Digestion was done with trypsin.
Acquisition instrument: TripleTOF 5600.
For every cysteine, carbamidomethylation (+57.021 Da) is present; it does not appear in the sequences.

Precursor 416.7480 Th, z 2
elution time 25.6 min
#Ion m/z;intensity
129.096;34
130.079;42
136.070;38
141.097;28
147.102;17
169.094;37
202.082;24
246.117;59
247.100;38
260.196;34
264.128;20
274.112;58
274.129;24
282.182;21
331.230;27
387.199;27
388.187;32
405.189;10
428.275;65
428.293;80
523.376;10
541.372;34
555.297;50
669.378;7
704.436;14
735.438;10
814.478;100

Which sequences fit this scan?
QYLPALK (0.99)

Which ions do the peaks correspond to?
- y2+, 260.196
- y3+, 331.230
- y4+, 428.293
- y5+, 541.372
- y6+, 704.436
- b3-H2O+, 387.199
- b3-NH3+, 388.187
- b5-H2O+, 555.297
- int. LPA, 282.182

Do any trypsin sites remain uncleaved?
No site was missed.

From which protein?
Fibrinogen alpha chain (Fga, E9PV24), residues 220 to 226 (not unique: other genes encoding it, 1).

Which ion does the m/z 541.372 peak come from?
You are looking at y5+ at m/z 541.372, which corresponds to the last 5 residues (LPALK), charge 1+.